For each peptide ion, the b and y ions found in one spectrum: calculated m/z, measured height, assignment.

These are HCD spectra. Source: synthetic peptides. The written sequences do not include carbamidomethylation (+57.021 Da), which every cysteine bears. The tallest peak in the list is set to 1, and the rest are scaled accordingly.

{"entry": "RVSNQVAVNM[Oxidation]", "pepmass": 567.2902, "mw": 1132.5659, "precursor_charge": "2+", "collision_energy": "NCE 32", "productMz": [755.416, 280.096, 854.484, 166.053, 684.379, 585.310, 968.527, 342.693, 378.212, 379.165, 293.159, 450.202], "int": [1.00, 0.98, 0.90, 0.60, 0.54, 0.44, 0.36, 0.18, 0.17, 0.11, 0.10, 0.08], "annotation": ["b7", "y2", "b8", "y1", "b6", "b5", "b9", "b6^2+", "b7^2+", "y3", "b5^2+", "y4"]}

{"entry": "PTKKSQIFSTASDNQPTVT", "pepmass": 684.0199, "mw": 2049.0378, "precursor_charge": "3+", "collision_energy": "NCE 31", "productMz": [817.413, 417.234, 696.362, 753.383, 199.108, 595.332, 916.463, 120.066, 219.134, 638.848, 465.774, 783.472, 930.541, 509.290, 559.814, 392.240, 670.388, 965.997, 327.203, 1017.573, 320.182, 455.298, 1118.620, 1189.658], "int": [1.00, 0.32, 0.30, 0.26, 0.19, 0.18, 0.18, 0.16, 0.16, 0.13, 0.08, 0.08, 0.08, 0.07, 0.07, 0.06, 0.05, 0.04, 0.03, 0.03, 0.02, 0.02, 0.02, 0.02], "annotation": ["b15^2+", "y4", "b13^2+", "b14^2+", "b2", "b11^2+", "b17^2+", "y1", "y2", "b12^2+", "b8^2+", "b7", "b8", "b9^2+", "b10^2+", "b7^2+", "b6", "b18^2+", "b3", "b9", "y3", "b4", "b10", "b11"]}

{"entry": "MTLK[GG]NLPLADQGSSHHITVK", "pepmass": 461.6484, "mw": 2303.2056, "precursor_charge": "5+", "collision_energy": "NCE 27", "productMz": [497.263, 640.323, 483.262, 604.805, 147.113, 696.865, 233.095, 411.235, 702.360, 547.291, 745.392, 597.372, 815.444, 454.751, 347.229, 367.719, 460.313, 246.181, 408.226, 965.516, 456.752, 513.294, 548.813, 588.317], "int": [1.00, 0.61, 0.58, 0.35, 0.28, 0.28, 0.18, 0.17, 0.17, 0.16, 0.15, 0.14, 0.14, 0.13, 0.10, 0.10, 0.10, 0.08, 0.08, 0.07, 0.06, 0.06, 0.05, 0.05], "annotation": ["y14^3+", "y12^2+", "y9^2+", "y11^2+", "y1", "y13^2+", "b2", "y7^2+", "b5", "y10^2+", "y14^2+", "y5", "b6", "y8^2+", "y3", "y6^2+", "y4", "y2", "b6^2+", "y9", "b7^2+", "b8^2+", "b9^2+", "b4"]}

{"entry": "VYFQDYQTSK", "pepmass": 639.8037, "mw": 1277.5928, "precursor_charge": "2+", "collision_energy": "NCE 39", "productMz": [147.113, 335.193, 741.341, 263.139, 626.314, 234.145, 463.251, 1016.468, 869.400], "int": [1.00, 0.93, 0.74, 0.68, 0.62, 0.60, 0.49, 0.45, 0.37], "annotation": ["y1", "y3", "y6", "b2", "y5", "y2", "y4", "y8", "y7"]}

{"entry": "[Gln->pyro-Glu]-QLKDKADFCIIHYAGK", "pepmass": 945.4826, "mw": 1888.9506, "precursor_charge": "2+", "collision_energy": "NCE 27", "productMz": [575.294, 438.235, 843.919, 468.245, 1108.561, 275.171, 1315.672, 1294.625, 808.401, 782.404, 596.340, 1223.588, 872.430, 1452.730, 726.869, 688.378, 667.377, 1422.720, 929.473, 1202.587, 1615.794, 204.134, 833.424, 961.492, 769.377], "int": [1.00, 0.99, 0.96, 0.94, 0.85, 0.84, 0.82, 0.79, 0.77, 0.69, 0.61, 0.59, 0.58, 0.55, 0.53, 0.41, 0.40, 0.38, 0.33, 0.33, 0.31, 0.21, 0.21, 0.20, 0.17], "annotation": ["y5", "y4", "b14^2+", "b4", "y9", "y3", "b11", "y11", "b13^2+", "b7", "b5", "y10", "b15^2+", "b12", "b12^2+", "y6", "b6", "y12", "b8", "b10", "b13", "y2", "y14^2+", "y8", "y13^2+"]}

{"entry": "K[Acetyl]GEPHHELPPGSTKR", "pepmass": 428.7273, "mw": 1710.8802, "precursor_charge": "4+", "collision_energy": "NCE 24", "productMz": [485.741, 371.714, 374.540, 452.577, 645.368, 548.315, 357.177, 514.599, 591.289, 428.256, 228.134, 364.677, 491.294, 534.267, 742.421, 492.777, 404.262, 561.307, 323.188, 420.227, 970.474, 246.150, 175.119, 303.214, 611.304, 678.363, 296.148, 324.163, 356.514, 202.634, 495.592], "int": [1.00, 0.99, 0.64, 0.58, 0.56, 0.44, 0.41, 0.34, 0.26, 0.25, 0.17, 0.15, 0.15, 0.14, 0.14, 0.13, 0.12, 0.11, 0.10, 0.10, 0.09, 0.07, 0.05, 0.05, 0.05, 0.05, 0.04, 0.04, 0.04, 0.02, 0.02], "annotation": ["b8^2+", "y7^2+", "y10^3+", "y12^3+", "y6", "y5", "b3", "y14^3+", "b5", "y8^2+", "b2", "b6^2+", "y4", "b9^2+", "y7", "y9^2+", "y3", "y10^2+", "y6^2+", "y11^3+", "b8", "y4^2+", "y1", "y2", "b11^2+", "y12^2+", "b5^2+", "b8^3+", "b9^3+", "y3^2+", "y13^3+"]}

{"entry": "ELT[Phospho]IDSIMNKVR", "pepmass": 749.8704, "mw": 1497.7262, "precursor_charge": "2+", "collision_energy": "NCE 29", "productMz": [962.509, 847.482, 647.366, 538.300, 1075.593, 175.119, 760.450, 516.325, 424.148, 481.758, 402.282, 424.245, 243.134, 274.187], "int": [1.00, 0.38, 0.30, 0.19, 0.14, 0.12, 0.12, 0.09, 0.07, 0.07, 0.06, 0.06, 0.05, 0.05], "annotation": ["y8", "y7", "y5", "y9^2+", "y9", "y1", "y6", "y4", "b3", "y8^2+", "y3", "y7^2+", "b2", "y2"]}

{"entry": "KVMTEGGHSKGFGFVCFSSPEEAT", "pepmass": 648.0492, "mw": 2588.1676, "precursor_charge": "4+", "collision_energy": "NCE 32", "productMz": [120.066, 732.359, 781.893, 191.103, 861.908, 1022.474, 574.941, 840.403, 935.442, 546.241, 228.171, 589.301, 630.314, 359.211, 658.824, 488.575, 623.964, 652.975, 927.435, 978.958, 521.598, 1135.522, 420.705, 556.779, 681.985, 757.350, 320.145, 460.259, 646.323], "int": [1.00, 0.56, 0.56, 0.40, 0.29, 0.18, 0.14, 0.14, 0.14, 0.12, 0.11, 0.10, 0.10, 0.09, 0.09, 0.08, 0.08, 0.08, 0.08, 0.08, 0.06, 0.06, 0.05, 0.05, 0.05, 0.05, 0.04, 0.03, 0.03], "annotation": ["y1", "b14^2+", "b15^2+", "y2", "b16^2+", "b19^2+", "b16^3+", "b8", "b17^2+", "y5", "b2", "b5", "b12^2+", "b3", "b13^2+", "b14^3+", "b17^3+", "b18^3+", "b9", "b18^2+", "b15^3+", "b21^2+", "b8^2+", "b11^2+", "b19^3+", "b21^3+", "y3", "b4", "b6"]}

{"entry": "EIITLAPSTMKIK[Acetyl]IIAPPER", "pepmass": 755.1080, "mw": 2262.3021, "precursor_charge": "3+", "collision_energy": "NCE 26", "productMz": [811.969, 847.487, 498.267, 954.553, 243.134, 569.304, 904.029, 1011.095, 682.388, 795.472, 457.266, 965.578, 1078.662, 356.218, 641.387, 719.926, 1206.757, 175.119, 249.637, 570.350, 669.402, 763.442, 1622.930, 603.882, 734.926, 1337.797], "int": [1.00, 0.57, 0.40, 0.35, 0.20, 0.18, 0.17, 0.17, 0.13, 0.12, 0.09, 0.09, 0.07, 0.06, 0.06, 0.04, 0.04, 0.03, 0.03, 0.03, 0.03, 0.03, 0.02, 0.01, 0.01, 0.01], "annotation": ["y14^2+", "y15^2+", "y4", "y17^2+", "b2", "y5", "y16^2+", "y18^2+", "y6", "y7", "b4", "y8", "y9", "b3", "b6", "y12^2+", "y10", "y1", "y4^2+", "b5", "y11^2+", "y13^2+", "y14", "y10^2+", "b13^2+", "y11"]}

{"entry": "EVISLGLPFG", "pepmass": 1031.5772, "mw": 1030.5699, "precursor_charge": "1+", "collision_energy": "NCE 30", "productMz": [320.160, 599.340, 229.118, 342.202, 223.108, 429.234, 433.245, 712.424, 542.318], "int": [1.00, 0.51, 0.18, 0.13, 0.12, 0.11, 0.09, 0.07, 0.04], "annotation": ["y3", "b6", "b2", "b3", "y2", "b4", "y4", "b7", "b5"]}

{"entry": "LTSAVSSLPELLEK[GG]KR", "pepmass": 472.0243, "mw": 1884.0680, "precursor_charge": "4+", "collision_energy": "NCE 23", "productMz": [563.833, 376.224, 472.277, 707.407, 663.891, 620.375, 646.341, 471.940, 373.208, 215.139, 450.785, 515.306, 756.941, 413.919], "int": [1.00, 0.21, 0.14, 0.09, 0.07, 0.05, 0.05, 0.04, 0.03, 0.02, 0.02, 0.02, 0.02, 0.01], "annotation": ["y8^2+", "y8^3+", "b5", "y11^2+", "y10^2+", "y9^2+", "b7", "y11^3+", "b4", "b2", "y6^2+", "y7^2+", "y12^2+", "y9^3+"]}

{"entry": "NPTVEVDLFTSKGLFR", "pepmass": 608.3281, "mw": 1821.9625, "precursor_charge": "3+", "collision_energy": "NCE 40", "productMz": [808.468, 492.293, 707.420, 955.536, 175.119, 212.103, 1183.647, 478.272, 620.388, 404.737, 534.814, 592.327, 1068.620, 641.861, 322.187, 706.383, 354.214, 313.151, 310.698, 1282.715, 435.271, 1411.758, 412.219, 541.262, 755.357, 755.917, 640.330, 806.441], "int": [1.00, 0.94, 0.69, 0.66, 0.50, 0.48, 0.36, 0.34, 0.31, 0.26, 0.26, 0.25, 0.20, 0.19, 0.18, 0.14, 0.12, 0.11, 0.10, 0.10, 0.09, 0.09, 0.05, 0.04, 0.04, 0.04, 0.01, 0.01], "annotation": ["y7", "y4", "y6", "y8", "y1", "b2", "y10", "y8^2+", "y5", "y7^2+", "y9^2+", "y10^2+", "y9", "y11^2+", "y2", "y12^2+", "y6^2+", "b3", "y5^2+", "y11", "y3", "y12", "b4", "b5", "b7", "y13^2+", "b6", "y14^2+"]}